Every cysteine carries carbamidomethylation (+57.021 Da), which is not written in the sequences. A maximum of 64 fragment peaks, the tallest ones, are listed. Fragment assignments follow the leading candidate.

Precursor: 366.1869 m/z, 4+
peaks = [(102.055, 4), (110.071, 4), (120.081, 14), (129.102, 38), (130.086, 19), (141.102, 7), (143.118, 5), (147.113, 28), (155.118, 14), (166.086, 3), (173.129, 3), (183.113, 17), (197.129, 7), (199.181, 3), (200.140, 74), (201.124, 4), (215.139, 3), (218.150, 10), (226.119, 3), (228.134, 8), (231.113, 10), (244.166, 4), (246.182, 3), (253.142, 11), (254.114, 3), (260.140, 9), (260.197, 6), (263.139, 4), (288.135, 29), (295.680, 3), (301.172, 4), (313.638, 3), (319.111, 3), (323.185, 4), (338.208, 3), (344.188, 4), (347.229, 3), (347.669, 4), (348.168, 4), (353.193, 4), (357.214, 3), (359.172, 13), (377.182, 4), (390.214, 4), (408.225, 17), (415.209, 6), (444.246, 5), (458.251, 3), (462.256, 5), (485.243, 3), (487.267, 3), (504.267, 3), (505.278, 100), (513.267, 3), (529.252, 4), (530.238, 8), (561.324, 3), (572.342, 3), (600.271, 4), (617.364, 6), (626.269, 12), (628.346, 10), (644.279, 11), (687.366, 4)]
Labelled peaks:
147.113  y1
260.197  y2
347.229  y3
462.256  y4
295.680  y5 2+
353.193  y6 2+
415.209  b3
530.238  b4
644.279  b5
129.102  y1-H2O
130.086  y1-NH3
444.246  y4-H2O
572.342  y5-H2O
687.366  y6-H2O
344.188  y6-H2O 2+
626.269  b5-H2O
313.638  b5-H2O 2+
231.113  a2
357.214  IDK internal
102.055  Imm-E
120.081  Imm-F
Candidates: {"[Glu->pyro-Glu]-EFRDNIDKDSLK": 0.99}
Mods: cyclisation to pyroglutamate on the N-terminus | Formula: C63H100N18O22 | Calculated monoisotopic mass: 1460.7260 Da | Precursor error: -5.1 ppm | Order not fixed by the main ion series: E1-R3

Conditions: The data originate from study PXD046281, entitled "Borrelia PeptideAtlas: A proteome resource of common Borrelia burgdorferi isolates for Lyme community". Species: Borreliella burgdorferi. The sample: run type: fraction series; strain: B31-5A4; extract: total proteome, high pH reversed-phase fractionation; fraction: fraction 8.